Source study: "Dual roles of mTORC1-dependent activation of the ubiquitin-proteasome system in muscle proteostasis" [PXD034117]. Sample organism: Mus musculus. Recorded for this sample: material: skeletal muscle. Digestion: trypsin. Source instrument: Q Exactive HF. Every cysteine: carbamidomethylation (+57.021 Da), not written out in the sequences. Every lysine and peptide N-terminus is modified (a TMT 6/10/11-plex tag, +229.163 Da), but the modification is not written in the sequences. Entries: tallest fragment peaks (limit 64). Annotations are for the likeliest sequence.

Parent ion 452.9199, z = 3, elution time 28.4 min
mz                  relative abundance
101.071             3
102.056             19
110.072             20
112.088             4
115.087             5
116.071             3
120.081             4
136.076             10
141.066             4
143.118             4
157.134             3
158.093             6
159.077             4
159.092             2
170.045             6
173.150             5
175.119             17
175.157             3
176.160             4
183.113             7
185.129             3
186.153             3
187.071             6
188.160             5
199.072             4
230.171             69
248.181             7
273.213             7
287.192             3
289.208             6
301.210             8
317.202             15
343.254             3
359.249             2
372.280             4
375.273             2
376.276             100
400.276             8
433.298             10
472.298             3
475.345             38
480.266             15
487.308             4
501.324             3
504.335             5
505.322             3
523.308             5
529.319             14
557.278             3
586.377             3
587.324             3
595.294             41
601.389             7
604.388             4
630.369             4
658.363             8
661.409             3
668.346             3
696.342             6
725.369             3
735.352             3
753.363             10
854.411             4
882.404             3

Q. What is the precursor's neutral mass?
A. Neutral mass: 1355.738 Da; formula: (m/z − 1.00728) × 3.

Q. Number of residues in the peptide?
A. 8 residues long.

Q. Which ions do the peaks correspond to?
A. [(376.276, "y1"), (475.345, "y2"), (604.388, "y3"), (661.409, "y4"), (317.202, "b1"), (480.266, "b2"), (595.294, "b3"), (696.342, "b4"), (753.363, "b5"), (882.404, "b6"), (359.249, "y1-NH3"), (586.377, "y3-H2O"), (735.352, "b5-H2O"), (289.208, "a1"), (668.346, "a4"), (725.369, "a5"), (854.411, "a6"), (141.066, "TG-H2O internal"), (159.077, "TG internal"), (187.071, "GE internal"), (102.056, "immonium E"), (136.076, "immonium Y"), (230.171, "tag ion")]

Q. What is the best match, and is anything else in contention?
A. SYDTGEVK (confidence 0.99)

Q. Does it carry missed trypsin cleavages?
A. It has none.